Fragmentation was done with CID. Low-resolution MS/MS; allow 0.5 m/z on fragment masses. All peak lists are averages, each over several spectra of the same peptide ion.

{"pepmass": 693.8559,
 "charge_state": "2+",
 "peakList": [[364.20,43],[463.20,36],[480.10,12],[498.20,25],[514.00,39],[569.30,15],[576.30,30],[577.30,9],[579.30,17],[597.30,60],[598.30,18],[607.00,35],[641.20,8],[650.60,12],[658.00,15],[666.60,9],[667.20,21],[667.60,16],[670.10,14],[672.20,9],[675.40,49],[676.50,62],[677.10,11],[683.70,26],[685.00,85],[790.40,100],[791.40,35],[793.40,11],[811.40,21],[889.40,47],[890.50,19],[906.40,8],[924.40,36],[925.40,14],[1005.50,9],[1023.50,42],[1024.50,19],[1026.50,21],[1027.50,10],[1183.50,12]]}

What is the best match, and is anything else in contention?
SSGEHVTLLVC(cam)GK (confident)

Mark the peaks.
364.20 (y(3)); 463.20 (y(4)); 480.10 (b(5)-18); 498.20 (b(5)); 514.00 (y(9)^2+); 569.30 (y(10)-18^2+ or a(6)); 576.30 (y(5)); 577.30 (y(5) isotope); 579.30 (b(6)-18); 597.30 (b(6)); 598.30 (b(6) isotope); 607.00 (y(11)^2+); 650.60 (y(12)^2+); 685.00 (precursor-18^2+); 790.40 (y(7)); 791.40 (y(7) isotope); 793.40 (b(8)-18); 811.40 (b(8)); 889.40 (y(8)); 890.50 (y(8) isotope); 906.40 (b(9)-18); 924.40 (b(9)); 925.40 (b(9) isotope); 1005.50 (b(10)-18); 1023.50 (b(10)); 1024.50 (b(10) isotope); 1026.50 (y(9)); 1027.50 (y(9) isotope); 1183.50 (b(11))

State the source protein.
Na(+)/H(+) exchange regulatory cofactor NHE-RF3 (Pdzk1, Q9JJ40), residues 445 to 457.

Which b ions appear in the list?
b5, b6, b8, b9, b10 and b11.

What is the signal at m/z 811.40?
It is b(8) at m/z 811.40: the first 8 residues (SSGEHVTL), charge 1+.

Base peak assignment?
The m/z 790.40 peak is y(7), meaning the last 7 residues (TLLVCGK), charge 1+.